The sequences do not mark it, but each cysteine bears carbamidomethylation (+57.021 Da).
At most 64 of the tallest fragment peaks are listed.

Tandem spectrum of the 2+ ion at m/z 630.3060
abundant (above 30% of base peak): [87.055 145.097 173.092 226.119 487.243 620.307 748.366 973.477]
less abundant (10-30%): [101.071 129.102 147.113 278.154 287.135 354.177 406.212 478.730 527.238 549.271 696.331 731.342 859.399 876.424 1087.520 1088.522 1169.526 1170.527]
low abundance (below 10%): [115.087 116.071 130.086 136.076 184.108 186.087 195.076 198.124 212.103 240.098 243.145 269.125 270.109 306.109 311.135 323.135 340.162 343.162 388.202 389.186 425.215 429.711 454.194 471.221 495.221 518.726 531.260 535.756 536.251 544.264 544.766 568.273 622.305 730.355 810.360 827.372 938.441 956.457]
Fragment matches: imm(N) 87.055; imm(Q) 101.071; y1-H2O 129.102; y1-NH3 130.086; a2 145.097; y1 147.113; b2 173.092; int. NP-CO 184.108; int. AN 186.087; int. PQ-CO 198.124; int. NP 212.103; int. PQ 226.119; b3-H2O 269.125; b3-NH3 270.109; y2 278.154; b3 287.135; int. NPQ 340.162; int. QAE(me) 343.162; int. PQQ 354.177; y3-H2O 388.202; y3-NH3 389.186; y3 406.212; int. PQQA 425.215; y7-H2O^2 429.711; int. QQAE(me) 471.221; y8-NH3^2 478.730; y8^2 487.243; b5-NH3 495.221; y4-H2O 531.260; y9-NH3^2 535.756; y9^2 544.264; y9^2 isotope 544.766; y4 549.271; int. PQQAE(me) 568.273; y5 620.307; int. PQQAE(me)Q 696.331; y6-H2O 730.355; y6-NH3 731.342; y6 748.366; y7-NH3 859.399; y7 876.424; y8-NH3 956.457; y8 973.477; y9 1087.520; y9 isotope 1088.522
Rank 1: TANPQQAE(me)QMK
Certainty: 90%
Mods: methylation on E8
Monoisotopic mass: 1258.5976 Da
Bonds covered: 9 of 10
Precursor neutral mass: 1258.597 Da
Stretches of unproven order: T1-A2

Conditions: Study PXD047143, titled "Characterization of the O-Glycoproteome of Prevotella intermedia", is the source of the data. Material from Prevotella intermedia ATCC 25611 = DSM 20706 was analysed. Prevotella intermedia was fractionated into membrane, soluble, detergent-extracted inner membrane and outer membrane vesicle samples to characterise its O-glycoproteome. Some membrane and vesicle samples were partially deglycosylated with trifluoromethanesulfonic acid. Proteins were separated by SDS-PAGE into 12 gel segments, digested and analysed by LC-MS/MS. Experimental condition: strain: ATCC 25611. Digestion of the proteins employed trypsin. Spectrometer: Orbitrap Fusion Lumos.